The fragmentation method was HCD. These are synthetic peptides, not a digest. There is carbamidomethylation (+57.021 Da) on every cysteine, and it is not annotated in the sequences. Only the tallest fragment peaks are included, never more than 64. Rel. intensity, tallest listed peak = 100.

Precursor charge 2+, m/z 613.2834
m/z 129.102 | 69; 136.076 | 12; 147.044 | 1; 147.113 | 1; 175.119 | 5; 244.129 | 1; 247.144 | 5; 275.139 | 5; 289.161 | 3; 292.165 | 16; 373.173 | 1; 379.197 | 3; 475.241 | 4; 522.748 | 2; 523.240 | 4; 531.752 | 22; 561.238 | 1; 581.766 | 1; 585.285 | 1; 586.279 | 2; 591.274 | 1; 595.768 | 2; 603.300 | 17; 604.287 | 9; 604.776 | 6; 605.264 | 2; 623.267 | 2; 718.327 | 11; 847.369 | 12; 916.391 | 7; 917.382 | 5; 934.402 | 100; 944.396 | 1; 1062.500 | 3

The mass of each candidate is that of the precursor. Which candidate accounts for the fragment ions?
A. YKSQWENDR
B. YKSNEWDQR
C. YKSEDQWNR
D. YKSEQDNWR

It's C: YKSEDQWNR. Matching the b and y ions to the spectrum gives 7 for A, 8 for B, 12 for C and 9 for D.

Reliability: 0.99
Labelled peaks: 136.076 -> imm. Y; 175.119 -> y1; 275.139 -> b2-NH3; 289.161 -> y2; 292.165 -> b2; 379.197 -> b3; 475.241 -> y3; 522.748 -> y8-H2O 2+; 523.240 -> y8-NH3 2+; 531.752 -> y8 2+; 585.285 -> y4-H2O; 586.279 -> y4-NH3; 603.300 -> y4; 604.776 -> parent-NH3 2+; 623.267 -> b5; 718.327 -> y5; 847.369 -> y6; 916.391 -> y7-H2O; 917.382 -> y7-NH3; 934.402 -> y7; 1062.500 -> y8